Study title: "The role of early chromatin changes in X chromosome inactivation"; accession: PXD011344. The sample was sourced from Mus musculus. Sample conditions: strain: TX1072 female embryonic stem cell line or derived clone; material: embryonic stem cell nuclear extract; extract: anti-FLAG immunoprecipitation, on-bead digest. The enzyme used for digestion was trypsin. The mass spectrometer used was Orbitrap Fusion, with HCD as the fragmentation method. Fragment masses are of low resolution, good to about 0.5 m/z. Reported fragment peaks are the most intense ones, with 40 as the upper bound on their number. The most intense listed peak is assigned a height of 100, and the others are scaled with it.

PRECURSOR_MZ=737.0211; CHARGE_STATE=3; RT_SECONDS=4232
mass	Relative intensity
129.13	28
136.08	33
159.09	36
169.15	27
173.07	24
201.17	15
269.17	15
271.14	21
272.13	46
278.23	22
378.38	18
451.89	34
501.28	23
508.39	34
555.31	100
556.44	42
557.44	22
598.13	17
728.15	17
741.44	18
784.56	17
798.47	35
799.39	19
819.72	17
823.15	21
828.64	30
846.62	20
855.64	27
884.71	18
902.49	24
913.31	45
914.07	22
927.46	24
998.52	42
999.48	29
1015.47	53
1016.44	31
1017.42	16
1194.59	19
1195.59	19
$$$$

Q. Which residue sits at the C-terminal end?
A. Arginine [R].

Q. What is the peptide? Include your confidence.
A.
#1 MHFVHCFLPVAEGWPGEPR (confidence 99%)

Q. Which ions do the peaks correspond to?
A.
272.13	y2
201.17	y3²⁺
555.31	y5
278.23	y5²⁺
741.44	y6
798.47	y7
927.46	y8
998.52	y9
1194.59	y11
598.13	y11²⁺
728.15	y13²⁺
269.17	b2
378.38	b6²⁺
902.49	b7
451.89	b7²⁺
1015.47	b8
508.39	b8²⁺
159.09	imm W
556.44	y5 isotope
799.39	y7 isotope
999.48	y9 isotope
1016.44	b8 isotope
1195.59	y11 isotope

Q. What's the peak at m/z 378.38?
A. The peak at m/z 378.38 belongs to b6²⁺, i.e. the first 6 residues (MHFVHC), charge 2+.

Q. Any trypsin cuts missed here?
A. No.

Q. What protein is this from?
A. Unconventional myosin-XVIIIa (Myo18a, Q9JMH9), residues 1037 to 1055.